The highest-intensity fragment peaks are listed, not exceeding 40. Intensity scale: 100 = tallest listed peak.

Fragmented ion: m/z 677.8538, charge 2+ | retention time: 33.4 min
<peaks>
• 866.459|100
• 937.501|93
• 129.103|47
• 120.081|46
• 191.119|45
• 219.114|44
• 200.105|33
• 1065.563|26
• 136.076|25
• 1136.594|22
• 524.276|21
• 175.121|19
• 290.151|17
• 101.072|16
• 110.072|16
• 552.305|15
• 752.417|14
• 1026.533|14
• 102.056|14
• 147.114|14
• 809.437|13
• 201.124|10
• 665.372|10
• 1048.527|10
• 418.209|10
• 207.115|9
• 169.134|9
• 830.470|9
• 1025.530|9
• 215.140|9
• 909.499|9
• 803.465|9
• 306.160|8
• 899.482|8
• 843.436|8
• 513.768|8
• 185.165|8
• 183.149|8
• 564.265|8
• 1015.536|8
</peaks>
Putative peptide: AFAQAGGSLFVMR
Est. probability: 0.99
Runners-up: none found
Chemical formula: C61H95N17O16S
Mass error: +4.9 ppm
Bonds covered: 10 of 12
Precursor neutral mass: 1353.693 Da
Residues whose order the peaks leave open: A1-F2, F10-V11
Fragment annotation:
101.07	immonium Q
120.08	immonium F
175.12	y1
191.12	a2
200.11	internal-AQ
201.12	internal-SL
219.11	b2
290.15	b3
306.16	y2
418.21	b4
524.28	y10-H2O^2+
552.31	y4
665.37	y5
752.42	y6
809.44	y7
866.46	y8
937.50	y9
1048.53	y10-NH3
1065.56	y10
1136.59	y11

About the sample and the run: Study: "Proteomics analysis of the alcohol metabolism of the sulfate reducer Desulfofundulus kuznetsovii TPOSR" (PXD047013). The sample derives from Desulfofundulus sp. TPOSR. Conditions of this sample: strain: TPOSR (DSM 110707); genome: GCF_011393055.1; material: cells; treatment: lactate (20 mM) as electron donor; time: mid-exponential phase. Proteolytic enzyme: trypsin. Fragmentation by HCD; spectra measured on Orbitrap Exploris 480.